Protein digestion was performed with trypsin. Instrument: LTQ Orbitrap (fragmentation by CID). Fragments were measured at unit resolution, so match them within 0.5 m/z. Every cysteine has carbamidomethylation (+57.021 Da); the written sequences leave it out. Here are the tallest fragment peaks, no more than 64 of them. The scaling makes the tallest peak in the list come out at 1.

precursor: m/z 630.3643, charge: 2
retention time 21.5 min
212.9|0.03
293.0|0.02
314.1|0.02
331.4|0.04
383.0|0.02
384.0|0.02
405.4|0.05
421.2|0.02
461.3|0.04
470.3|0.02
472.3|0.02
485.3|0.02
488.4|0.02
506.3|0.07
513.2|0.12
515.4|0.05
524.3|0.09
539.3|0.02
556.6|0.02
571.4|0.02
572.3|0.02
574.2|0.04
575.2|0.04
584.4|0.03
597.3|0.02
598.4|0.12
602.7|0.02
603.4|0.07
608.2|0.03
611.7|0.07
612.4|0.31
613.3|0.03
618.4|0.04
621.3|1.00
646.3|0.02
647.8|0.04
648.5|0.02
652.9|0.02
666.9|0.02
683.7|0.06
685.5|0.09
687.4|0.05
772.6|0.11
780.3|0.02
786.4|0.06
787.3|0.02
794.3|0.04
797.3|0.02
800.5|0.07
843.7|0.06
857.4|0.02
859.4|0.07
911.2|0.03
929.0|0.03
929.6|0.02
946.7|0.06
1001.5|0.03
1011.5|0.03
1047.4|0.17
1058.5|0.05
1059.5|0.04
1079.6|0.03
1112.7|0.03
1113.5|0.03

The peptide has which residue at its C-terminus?
Lysine (K).

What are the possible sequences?
VLTSSSSPGIALK
Conf.: very strong
Other possibilities: none in contention

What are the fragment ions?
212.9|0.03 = unknown
293.0|0.02 = unknown
314.1|0.02 = unknown
331.4|0.04 = y3
383.0|0.02 = unknown
384.0|0.02 = unknown
405.4|0.05 = unknown
421.2|0.02 = unknown
461.3|0.04 = unknown
470.3|0.02 = b5-18
472.3|0.02 = unknown
485.3|0.02 = unknown
488.4|0.02 = b5
506.3|0.07 = unknown
513.2|0.12 = unknown
515.4|0.05 = unknown
524.3|0.09 = y11^2+
539.3|0.02 = unknown
556.6|0.02 = unknown
571.4|0.02 = unknown
572.3|0.02 = unknown
574.2|0.04 = unknown
575.2|0.04 = unknown
584.4|0.03 = unknown
597.3|0.02 = unknown
598.4|0.12 = y6
602.7|0.02 = unknown
603.4|0.07 = unknown
608.2|0.03 = unknown
611.7|0.07 = unknown
612.4|0.31 = unknown
613.3|0.03 = unknown
618.4|0.04 = unknown
621.3|1.00 = precursor-18^2+
646.3|0.02 = unknown
647.8|0.04 = unknown
648.5|0.02 = unknown
652.9|0.02 = unknown
666.9|0.02 = unknown
683.7|0.06 = unknown
685.5|0.09 = y7
687.4|0.05 = unknown
772.6|0.11 = y8
780.3|0.02 = unknown
786.4|0.06 = unknown
787.3|0.02 = unknown
794.3|0.04 = unknown
797.3|0.02 = unknown
800.5|0.07 = unknown
843.7|0.06 = unknown
857.4|0.02 = unknown
859.4|0.07 = y9
911.2|0.03 = unknown
929.0|0.03 = unknown
929.6|0.02 = unknown
946.7|0.06 = y10
1001.5|0.03 = unknown
1011.5|0.03 = unknown
1047.4|0.17 = y11
1058.5|0.05 = unknown
1059.5|0.04 = unknown
1079.6|0.03 = unknown
1112.7|0.03 = unknown
1113.5|0.03 = b12

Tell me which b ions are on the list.
b5 and b12.

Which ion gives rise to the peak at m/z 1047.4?
m/z 1047.4 is y11: the last 11 residues (TSSSSPGIALK), charge 1+.

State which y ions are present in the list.
y3, y6, y7, y8, y9, y10 and y11.